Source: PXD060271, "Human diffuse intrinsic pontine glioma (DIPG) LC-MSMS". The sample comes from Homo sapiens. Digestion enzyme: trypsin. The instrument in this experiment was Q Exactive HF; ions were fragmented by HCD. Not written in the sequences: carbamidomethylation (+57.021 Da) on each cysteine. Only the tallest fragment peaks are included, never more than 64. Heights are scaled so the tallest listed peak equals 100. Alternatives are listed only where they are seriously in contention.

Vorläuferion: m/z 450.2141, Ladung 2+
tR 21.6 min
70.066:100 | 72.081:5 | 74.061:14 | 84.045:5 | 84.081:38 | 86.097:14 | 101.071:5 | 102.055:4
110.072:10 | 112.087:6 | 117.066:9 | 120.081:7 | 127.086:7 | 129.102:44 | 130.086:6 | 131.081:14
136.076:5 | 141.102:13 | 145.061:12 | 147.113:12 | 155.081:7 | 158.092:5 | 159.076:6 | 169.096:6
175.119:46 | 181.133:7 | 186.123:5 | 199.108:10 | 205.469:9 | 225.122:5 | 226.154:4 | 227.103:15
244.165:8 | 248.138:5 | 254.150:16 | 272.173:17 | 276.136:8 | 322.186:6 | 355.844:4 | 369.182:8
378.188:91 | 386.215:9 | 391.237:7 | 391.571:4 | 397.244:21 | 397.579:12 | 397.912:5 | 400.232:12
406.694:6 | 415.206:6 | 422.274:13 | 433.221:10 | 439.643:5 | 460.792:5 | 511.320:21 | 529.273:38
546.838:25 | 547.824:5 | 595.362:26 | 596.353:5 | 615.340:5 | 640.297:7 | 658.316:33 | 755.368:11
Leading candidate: SGPEEQPR
Probability: 99%
Mods: none; Formula: C36H58N12O15; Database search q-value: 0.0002; From protein: Distal membrane-arm assembly complex protein 2 (DMAC2, Q9NW81); Protein positions: 242-249; Species: Homo sapiens; Measured neutral mass: 898.414 Da
Peak identities:
70.066,P immonium
378.188,y6++
175.119,y1
529.273,y4
658.316,y5
272.173,y2
227.103,int PE
400.232,y3
145.061,b2
755.368,y6
199.108,int PE-CO
117.066,a2
369.182,y6-H2O++
127.086,int GP-CO
155.081,int GP
406.694,y7++
112.087,R-NH3 immonium
101.071,Q immonium
158.092,y1-NH3
84.045,E-H2O immonium
102.055,E immonium